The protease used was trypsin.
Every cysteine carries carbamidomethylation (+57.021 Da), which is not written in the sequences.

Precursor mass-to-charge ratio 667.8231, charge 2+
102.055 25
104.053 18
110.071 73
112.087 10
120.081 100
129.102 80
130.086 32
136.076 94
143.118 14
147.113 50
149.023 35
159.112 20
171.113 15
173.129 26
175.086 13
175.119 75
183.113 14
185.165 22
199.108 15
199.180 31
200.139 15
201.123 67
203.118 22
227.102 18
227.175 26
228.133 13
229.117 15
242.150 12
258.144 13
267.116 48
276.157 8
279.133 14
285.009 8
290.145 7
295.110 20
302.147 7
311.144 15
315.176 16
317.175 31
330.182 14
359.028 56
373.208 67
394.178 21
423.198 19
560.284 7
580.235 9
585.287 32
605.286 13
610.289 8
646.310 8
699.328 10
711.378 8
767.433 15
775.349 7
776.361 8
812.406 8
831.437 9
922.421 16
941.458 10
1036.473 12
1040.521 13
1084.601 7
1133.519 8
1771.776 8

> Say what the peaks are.
120.081 immonium F
129.102 y(1)-H2O
373.208 y(3)
147.113 y(1)
267.116 a(2)
130.086 y(1)-NH3
585.287 y(5)
102.055 immonium E
394.178 b(3)
295.110 b(2)
104.053 immonium M
330.182 b(3)-CH4SO
258.144 y(2)-H2O
1040.521 y(9)
941.458 y(8)
699.328 y(6)
276.157 y(2)
812.406 y(7)

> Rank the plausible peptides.
M(+15.99)FVELNPDPEK
Reliability: 0.90

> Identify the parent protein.
Guanine nucleotide-binding protein subunit alpha (G4V734), residues 306 to 316.

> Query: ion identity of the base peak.
Ion: immonium F. m/z: 120.081. Corresponds to the immonium ion of phenylalanine.